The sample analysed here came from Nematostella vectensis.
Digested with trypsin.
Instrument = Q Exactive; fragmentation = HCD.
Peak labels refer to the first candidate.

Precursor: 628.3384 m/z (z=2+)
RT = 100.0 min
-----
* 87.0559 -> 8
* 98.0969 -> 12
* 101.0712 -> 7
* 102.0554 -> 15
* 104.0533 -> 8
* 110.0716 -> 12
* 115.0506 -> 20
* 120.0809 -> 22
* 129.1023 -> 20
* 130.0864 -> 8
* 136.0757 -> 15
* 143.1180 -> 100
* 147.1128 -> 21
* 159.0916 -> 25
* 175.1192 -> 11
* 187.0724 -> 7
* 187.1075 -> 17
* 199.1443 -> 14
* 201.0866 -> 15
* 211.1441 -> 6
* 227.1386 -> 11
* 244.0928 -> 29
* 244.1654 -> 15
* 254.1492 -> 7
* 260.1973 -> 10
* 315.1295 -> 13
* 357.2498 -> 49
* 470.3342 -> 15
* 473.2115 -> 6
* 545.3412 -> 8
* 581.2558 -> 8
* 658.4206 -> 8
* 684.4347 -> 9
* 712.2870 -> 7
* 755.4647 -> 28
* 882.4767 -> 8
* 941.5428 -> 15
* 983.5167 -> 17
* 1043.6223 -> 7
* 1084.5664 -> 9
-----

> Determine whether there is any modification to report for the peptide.
Negative.

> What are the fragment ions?
147.1128 y1 | 260.1973 y2 | 357.2498 y3 | 470.3342 y4 | 684.4347 y6 | 755.4647 y7 | 941.5428 y8 | 115.0506 b2 | 244.0928 b3 | 315.1295 b4 | 129.1023 y1-H2O | 130.0864 y1-NH3 | 87.0559 a2 | 102.0554 immonium E | 159.0916 immonium W

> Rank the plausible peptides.
GGEAWAVDIPLK (confidence 0.99)